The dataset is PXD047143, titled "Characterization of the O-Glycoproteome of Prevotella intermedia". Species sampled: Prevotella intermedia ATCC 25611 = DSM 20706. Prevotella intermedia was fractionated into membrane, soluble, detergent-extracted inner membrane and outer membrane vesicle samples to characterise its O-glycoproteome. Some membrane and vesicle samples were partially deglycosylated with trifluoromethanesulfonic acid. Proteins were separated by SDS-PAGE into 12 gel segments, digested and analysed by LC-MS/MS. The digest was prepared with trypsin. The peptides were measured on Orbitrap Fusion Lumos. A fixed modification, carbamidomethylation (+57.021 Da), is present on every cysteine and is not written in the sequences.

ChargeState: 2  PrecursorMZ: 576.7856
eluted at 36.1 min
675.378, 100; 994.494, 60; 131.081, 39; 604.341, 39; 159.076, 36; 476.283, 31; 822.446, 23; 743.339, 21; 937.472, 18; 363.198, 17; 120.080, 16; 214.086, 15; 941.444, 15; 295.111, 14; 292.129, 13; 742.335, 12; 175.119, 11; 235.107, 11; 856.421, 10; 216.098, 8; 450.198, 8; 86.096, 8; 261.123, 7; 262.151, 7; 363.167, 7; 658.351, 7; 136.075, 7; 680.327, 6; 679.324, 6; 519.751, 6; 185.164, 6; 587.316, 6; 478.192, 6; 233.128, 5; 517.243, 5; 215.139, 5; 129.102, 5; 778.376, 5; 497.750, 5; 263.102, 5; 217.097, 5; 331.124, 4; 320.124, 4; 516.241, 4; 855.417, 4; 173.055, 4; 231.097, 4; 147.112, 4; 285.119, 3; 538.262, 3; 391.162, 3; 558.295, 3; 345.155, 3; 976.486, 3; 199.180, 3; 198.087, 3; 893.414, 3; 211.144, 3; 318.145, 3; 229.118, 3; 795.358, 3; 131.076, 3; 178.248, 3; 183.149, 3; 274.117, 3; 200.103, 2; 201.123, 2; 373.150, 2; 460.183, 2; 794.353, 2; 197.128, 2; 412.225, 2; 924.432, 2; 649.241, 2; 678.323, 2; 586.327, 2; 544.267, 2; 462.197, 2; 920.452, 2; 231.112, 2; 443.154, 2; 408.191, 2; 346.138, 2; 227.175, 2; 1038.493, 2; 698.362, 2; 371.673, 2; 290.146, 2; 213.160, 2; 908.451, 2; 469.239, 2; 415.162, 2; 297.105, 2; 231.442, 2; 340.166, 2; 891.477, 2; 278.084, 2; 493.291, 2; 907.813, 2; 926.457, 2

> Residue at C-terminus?
Arginine [R].

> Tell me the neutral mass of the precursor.
Computed: 1151.557 Da. Method: (m/z − 1.00728) × 2.

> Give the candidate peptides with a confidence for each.
TGGDAPKYTSR 99%

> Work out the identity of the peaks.
131.081 (a2), 136.075 (imm Y), 159.076 (b2), 175.119 (y1), 198.087 (b3-H2O), 216.098 (b3), 262.151 (y2), 331.124 (b4), 363.198 (y3), 469.239 (y8++), 497.750 (y9++), 822.446 (y7), 920.452 (y8-NH3), 937.472 (y8), 976.486 (y9-H2O), 994.494 (y9)
Looks chimeric with: LPYGNLDMTK (2+), giving 147.112 (y1), 211.144 (b2), 658.351 (b6), 778.376 (y7), 941.444 (y8), 1038.493 (y9)